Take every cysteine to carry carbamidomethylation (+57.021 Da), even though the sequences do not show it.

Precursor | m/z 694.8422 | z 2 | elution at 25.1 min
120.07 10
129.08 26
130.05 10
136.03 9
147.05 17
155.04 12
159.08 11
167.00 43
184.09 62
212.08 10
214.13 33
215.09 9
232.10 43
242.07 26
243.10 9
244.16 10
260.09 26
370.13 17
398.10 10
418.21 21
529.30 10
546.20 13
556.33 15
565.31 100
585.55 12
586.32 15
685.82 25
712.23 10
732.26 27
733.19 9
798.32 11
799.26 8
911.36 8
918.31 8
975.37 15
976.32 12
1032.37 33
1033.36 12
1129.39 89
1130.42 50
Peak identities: 147.05 is y(1) +K | 418.21 is y(4) +GTL | 546.20 is y(5) +Q | 732.26 is y(6) +W | 918.31 is y(7) +W | 975.37 is y(8) +G | 1032.37 is y(9) +G | 565.31 is y(10)^2 +P | 129.08 is y(1)-H2O | 556.33 is y(10)-H2O^2 | 232.10 is a(2) | 242.07 is y(2)-H2O or b(2)-H2O | 260.09 is y(2) or b(2) | 1129.39 is y(10) or b(10) | 685.82 is precursor-H2O^2 | 159.08 is immonium W | 733.19 is y(6) 13C | 976.32 is y(8) 13C | 1033.36 is y(9) 13C
Candidates, best first:
1. QMPGGWWQGTLK | 0.99
Calculated monoisotopic mass: 1387.6707 Da
Error: -0.6 ppm
Matched intensity: 59%
Backbone bonds with an ion: 8 of 11
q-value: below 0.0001
Protein: CIN85 and CD2AP related, isoform J (cindr, A0A0B4KI34)
Species: Drosophila melanogaster
Precursor neutral mass: 1387.670 Da
Stretches of unproven order: Q1-M2, G9-L11

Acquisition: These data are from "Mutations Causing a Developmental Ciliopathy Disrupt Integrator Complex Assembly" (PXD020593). Organisms in this study: Drosophila melanogaster and Homo sapiens. Recorded for this sample: strain: S2. Enzyme: trypsin. Spectrometer: Orbitrap Fusion. Fragment masses are of low resolution, good to about 0.5 m/z.